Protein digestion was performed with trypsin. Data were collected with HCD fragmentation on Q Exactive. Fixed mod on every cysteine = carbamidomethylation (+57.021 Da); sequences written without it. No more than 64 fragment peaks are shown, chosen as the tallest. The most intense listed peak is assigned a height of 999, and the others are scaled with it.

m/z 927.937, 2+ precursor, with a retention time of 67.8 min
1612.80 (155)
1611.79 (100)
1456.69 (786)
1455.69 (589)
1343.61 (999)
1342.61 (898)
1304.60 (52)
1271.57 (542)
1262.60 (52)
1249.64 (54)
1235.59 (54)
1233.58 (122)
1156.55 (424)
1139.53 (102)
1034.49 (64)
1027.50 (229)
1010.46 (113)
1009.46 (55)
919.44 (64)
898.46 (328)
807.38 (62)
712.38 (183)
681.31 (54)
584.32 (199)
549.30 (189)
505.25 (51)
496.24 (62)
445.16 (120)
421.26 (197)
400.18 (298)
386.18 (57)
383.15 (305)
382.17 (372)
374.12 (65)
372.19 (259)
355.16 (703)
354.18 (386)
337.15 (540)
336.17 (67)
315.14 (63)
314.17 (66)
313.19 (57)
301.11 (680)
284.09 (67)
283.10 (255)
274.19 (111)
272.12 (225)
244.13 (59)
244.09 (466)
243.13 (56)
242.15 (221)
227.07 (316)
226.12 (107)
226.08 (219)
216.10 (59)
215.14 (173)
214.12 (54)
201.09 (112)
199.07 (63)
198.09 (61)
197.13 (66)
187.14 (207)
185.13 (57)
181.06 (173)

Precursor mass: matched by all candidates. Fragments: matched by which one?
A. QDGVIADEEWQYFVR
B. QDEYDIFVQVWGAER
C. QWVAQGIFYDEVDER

Candidate A. How many b and y ions match? 13 for A, 3 for B and 1 for C.

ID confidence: 0.99
Fragment assignments:
ion	m/z
y(2)	274.19
y(3)	421.26
y(4)	584.32
y(5)	712.38
y(6)	898.46
y(7)	1027.50
y(8)	1156.55
y(10)	1342.61
y(11)	1455.69
y(13)	1611.79
b(2)	244.09
b(3)	301.11
b(4)	400.18
y(7)-H2O^2	505.25
b(2)-H2O	226.08
b(2)-NH3	227.07
b(3)-H2O	283.10
b(3)-NH3	284.09
b(4)-H2O	382.17
b(4)-NH3	383.15
b(5)-NH3	496.24
a(2)	216.10
a(4)	372.19
internal IA	185.13
internal DGV	272.12
internal WQ	315.14
internal DEE	374.12
internal ADEE	445.16
y(10) iso1	1343.61
y(11) iso1	1456.69
y(13) iso1	1612.80